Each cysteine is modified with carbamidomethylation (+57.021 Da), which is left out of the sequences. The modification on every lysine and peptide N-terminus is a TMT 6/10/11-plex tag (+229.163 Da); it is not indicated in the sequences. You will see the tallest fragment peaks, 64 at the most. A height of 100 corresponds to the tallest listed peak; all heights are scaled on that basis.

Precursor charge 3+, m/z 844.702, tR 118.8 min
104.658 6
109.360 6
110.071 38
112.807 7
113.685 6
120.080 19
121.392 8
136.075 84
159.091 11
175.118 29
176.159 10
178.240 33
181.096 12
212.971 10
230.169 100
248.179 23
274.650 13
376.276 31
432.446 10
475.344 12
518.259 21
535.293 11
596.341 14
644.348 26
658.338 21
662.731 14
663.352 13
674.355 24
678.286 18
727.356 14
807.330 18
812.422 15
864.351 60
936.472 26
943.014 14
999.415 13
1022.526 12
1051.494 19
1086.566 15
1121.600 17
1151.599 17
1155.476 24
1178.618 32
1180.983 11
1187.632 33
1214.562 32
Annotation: {"Imm-F": 120.080, "Imm-Y": 136.075, "y1": 175.118, "intact tag": 230.169, "b3": 518.259, "y5": 535.293, "y6": 663.352, "b4": 678.286, "b5": 807.330, "b6": 864.351, "y8": 936.472, "y16-17^2+": 999.415, "y9": 1051.494, "b8": 1155.476, "y10": 1214.562}
Assignment: GCACEGYQYYDCLQGGFVR
Match confidence: 0.99
PTMs: only the fixed ones; Molecular formula: C106[13C]4H159N28[15N]O34S3; Theoretical neutral mass: 2531.0871 Da; Bonds covered: 11 of 18; Protein: Fibulin 2 (FBLN2, A0ABI7XDU6); Position in protein: 62-80; Protein's organism: Felis catus; Precursor neutral mass: 2531.084 Da

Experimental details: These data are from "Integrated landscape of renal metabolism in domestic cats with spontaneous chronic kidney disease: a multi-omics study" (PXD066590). organism=Felis catus. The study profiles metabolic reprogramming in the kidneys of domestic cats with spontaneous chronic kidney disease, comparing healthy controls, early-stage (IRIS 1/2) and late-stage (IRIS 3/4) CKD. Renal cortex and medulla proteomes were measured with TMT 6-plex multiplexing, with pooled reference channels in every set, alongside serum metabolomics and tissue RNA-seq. The peptides come from proteins digested with trypsin. Tandem mass spectra were obtained on Orbitrap Fusion Lumos.